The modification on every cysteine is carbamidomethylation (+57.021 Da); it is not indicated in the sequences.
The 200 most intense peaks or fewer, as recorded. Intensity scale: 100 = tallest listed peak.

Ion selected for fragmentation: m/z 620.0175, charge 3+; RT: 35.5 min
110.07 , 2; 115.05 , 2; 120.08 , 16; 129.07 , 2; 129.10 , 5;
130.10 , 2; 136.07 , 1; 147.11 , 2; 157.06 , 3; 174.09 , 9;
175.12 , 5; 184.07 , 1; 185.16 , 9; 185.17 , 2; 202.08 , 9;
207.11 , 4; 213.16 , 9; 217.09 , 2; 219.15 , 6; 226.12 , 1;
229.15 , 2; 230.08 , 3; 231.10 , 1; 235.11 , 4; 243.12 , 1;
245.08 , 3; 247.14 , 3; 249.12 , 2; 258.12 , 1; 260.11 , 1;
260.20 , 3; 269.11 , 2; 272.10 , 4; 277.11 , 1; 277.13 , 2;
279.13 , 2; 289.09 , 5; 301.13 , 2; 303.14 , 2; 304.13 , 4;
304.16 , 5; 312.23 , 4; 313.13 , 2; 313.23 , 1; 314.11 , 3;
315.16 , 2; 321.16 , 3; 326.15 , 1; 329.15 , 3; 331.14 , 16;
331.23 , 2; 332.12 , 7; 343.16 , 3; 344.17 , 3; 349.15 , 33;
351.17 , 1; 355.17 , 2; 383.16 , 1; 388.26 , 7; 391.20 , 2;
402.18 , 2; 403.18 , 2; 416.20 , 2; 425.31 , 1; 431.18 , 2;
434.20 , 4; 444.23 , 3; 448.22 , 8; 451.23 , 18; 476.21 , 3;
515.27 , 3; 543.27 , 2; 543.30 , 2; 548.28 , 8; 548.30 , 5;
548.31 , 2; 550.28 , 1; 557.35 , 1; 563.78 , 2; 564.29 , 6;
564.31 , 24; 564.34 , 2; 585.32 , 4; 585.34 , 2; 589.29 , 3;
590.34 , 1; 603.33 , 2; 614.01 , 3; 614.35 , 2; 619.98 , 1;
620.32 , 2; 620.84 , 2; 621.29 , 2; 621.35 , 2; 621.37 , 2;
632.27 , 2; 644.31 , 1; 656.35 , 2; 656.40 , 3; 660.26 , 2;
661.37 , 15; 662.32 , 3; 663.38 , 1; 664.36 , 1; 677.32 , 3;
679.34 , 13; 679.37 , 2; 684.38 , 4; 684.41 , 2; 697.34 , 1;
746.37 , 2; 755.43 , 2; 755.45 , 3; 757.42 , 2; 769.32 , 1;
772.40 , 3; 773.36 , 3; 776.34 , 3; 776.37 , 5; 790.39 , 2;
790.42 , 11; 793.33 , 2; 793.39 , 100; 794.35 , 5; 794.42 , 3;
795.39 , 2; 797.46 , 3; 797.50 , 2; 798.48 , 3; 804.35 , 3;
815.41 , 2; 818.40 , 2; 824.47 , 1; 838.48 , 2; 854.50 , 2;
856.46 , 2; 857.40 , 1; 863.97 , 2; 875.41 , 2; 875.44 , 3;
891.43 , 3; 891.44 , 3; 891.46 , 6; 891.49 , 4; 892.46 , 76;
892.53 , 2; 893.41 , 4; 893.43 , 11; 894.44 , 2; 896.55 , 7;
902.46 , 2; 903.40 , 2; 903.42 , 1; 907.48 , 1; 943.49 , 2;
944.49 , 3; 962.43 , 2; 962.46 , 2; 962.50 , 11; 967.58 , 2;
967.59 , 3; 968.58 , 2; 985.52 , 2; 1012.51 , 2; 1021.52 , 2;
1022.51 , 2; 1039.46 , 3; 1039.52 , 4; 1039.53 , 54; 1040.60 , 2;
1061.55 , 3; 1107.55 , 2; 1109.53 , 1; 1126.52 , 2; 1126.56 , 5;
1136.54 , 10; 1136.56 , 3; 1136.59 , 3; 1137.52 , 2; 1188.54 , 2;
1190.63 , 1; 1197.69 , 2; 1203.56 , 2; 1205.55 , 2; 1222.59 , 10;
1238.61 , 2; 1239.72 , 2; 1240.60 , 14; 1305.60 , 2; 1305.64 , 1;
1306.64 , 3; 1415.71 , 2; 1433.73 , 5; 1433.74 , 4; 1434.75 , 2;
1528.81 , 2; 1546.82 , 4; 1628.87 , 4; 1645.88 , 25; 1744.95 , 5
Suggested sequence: IVVIKDEVATELCGALK [0.99]
Chemical formula: C82H144N20O26S; Calculated monoisotopic mass: 1857.0281 Da; Precursor mass error: +1.4 ppm; Intensity explained: 19%; Bonds covered: 16 of 16; Order not shown by the fragments: none
Peak labels:
129.10: y1-H2O
147.11: y1
185.16: a2
213.16: b2
260.20: y2
312.23: b3
313.23: b3 isotope
331.23: y3
388.26: y4
425.31: b4
548.28: y5
590.34: b11-H2O++
614.01: p-H2O+++
614.35: p-H2O+++ isotope
644.31: y12-H2O++
661.37: y6
772.40: y7-H2O
790.42: y7
797.46: b7
856.46: b16++
863.97: y16-H2O++
891.46: y8
896.55: b8
944.49: y9-H2O
962.50: y9
967.59: b9
1061.55: y10
1190.63: y11
1197.69: b11
1305.64: y12
1415.71: y13-H2O
1433.73: y13
1434.75: y13 isotope
1528.81: y14-H2O
1546.82: y14
1628.87: y15-NH3
1645.88: y15
1744.95: y16

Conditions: Species: Schistosoma haematobium. The sample: strain: Egyptian strain. The sample was digested using trypsin. Acquisition instrument: TripleTOF 5600.